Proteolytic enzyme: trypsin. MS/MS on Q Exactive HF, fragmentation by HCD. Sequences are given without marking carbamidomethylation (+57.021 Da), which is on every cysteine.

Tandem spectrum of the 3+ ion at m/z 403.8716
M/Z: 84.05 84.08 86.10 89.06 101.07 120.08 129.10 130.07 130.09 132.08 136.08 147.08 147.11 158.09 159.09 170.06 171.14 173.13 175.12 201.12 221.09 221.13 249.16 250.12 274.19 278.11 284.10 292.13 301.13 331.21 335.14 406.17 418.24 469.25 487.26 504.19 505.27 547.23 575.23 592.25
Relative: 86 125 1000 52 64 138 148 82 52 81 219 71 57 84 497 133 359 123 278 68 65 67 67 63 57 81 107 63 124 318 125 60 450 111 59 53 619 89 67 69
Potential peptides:
1) WNYGALSSGVR [99%]
PTMs: none
Calculated mass: 1208.5938 Da
Error: -0.7 ppm
Observed mass: 1208.593 Da
Order not fixed by the main ion series: W1-N2, Y3-A5
Explained peaks: 175.12 is y1, 274.19 is y2, 331.21 is y3, 418.24 is y4, 505.27 is y5, 301.13 is b2, 592.25 is b5, 158.09 is y1-NH3, 487.26 is y5-H2O, 284.10 is b2-NH3, 504.19 is b4-NH3, 575.23 is b5-NH3, 173.13 is LS-CO internal, 201.12 is LS internal, 221.09 is YG internal, 250.12 is NY-CO internal, 278.11 is NY internal, 292.13 is YGA internal, 335.14 is NYG internal, 406.17 is NYGA internal, 86.10 is immonium L/I, 136.08 is immonium Y, 159.09 is immonium W